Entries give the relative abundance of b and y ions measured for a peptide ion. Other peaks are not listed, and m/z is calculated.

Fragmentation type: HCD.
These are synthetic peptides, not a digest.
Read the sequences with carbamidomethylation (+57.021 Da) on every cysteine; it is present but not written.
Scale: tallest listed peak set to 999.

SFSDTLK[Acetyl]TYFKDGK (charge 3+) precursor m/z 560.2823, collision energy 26
204.134 70 y2
235.108 130 b2
319.161 20 y3
322.140 20 b3
447.256 40 y4
514.774 40 y8++
571.316 40 y9++
594.325 20 y5
621.840 110 y10++
679.354 110 y11++
722.870 999 y12++
757.388 40 y6
796.404 30 y13++
858.436 80 y7
1028.541 60 y8
1141.625 10 y9

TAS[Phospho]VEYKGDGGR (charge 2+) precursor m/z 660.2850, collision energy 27
173.092 180 b2
175.119 80 y1
289.162 849 y3
340.090 90 b3
376.688 100 y7++
404.189 70 y4
441.209 70 y8++
461.210 799 y5
490.743 679 y9++
568.201 120 b5
574.243 619 y10++
589.305 669 y6
609.761 30 y11++
752.369 789 y7
881.411 999 y8
980.480 400 y9
1031.408 180 b9
1147.478 70 y10

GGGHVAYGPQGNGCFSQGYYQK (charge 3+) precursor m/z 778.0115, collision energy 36
147.113 240 y1
172.072 70 b3
275.171 260 y2
309.131 370 b4
398.690 60 b9++
408.199 539 b5
438.235 569 y3
462.720 50 b10++
479.236 599 b6
491.230 140 b11++
601.298 180 y4
642.299 599 b7
658.320 519 y5
699.321 999 b8
786.378 180 y6
873.410 549 y7
924.432 180 b10
981.454 50 b11
1020.479 290 y8
1237.531 160 y10
1408.595 70 y12